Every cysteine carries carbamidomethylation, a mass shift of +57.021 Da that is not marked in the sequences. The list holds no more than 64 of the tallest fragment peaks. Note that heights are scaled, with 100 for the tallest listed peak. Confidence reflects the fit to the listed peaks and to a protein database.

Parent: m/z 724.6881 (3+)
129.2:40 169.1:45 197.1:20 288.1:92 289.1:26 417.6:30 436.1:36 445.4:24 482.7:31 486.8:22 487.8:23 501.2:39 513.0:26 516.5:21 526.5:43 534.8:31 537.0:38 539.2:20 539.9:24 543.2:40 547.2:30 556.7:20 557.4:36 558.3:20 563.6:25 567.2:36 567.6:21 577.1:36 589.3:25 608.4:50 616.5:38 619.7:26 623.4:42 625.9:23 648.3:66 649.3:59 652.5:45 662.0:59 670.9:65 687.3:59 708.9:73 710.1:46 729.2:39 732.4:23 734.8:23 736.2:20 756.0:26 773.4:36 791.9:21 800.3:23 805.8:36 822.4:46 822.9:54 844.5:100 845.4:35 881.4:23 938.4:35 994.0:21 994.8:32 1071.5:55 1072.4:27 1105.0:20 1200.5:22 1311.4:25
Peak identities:
| m/z | ion |
|---|---|
| 169.1 | b2-NH3 |
| 288.1 | y2 |
| 486.8 | y9^2 |
| 547.2 | y5 |
| 648.3 | y6 |
| 652.5 | y12^2 |
| 822.9 | y15^2 |
| 844.5 | y8 |
| 845.4 | y8 iso1 |
| 994.0 | y18^2 |
| 1071.5 | b10 |
| 1072.4 | b10 iso1 |
| 1200.5 | b11 |
Top candidate: GQLDDSRPSN(+0.98)EKPVTGSDLR, 75% / GQLDDSR(+0.98)PSNEKPVTGSDLR, 5% / something else, 20%
Measured neutral mass: 2171.042 Da

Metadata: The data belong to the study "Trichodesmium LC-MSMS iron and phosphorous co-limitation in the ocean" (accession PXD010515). The sample was taken from Trichodesmium erythraeum IMS101. For digestion, trypsin was used. The mass spectrometer used for acquisition was Orbitrap Fusion. MS2 resolution: low (0.5 m/z tolerance).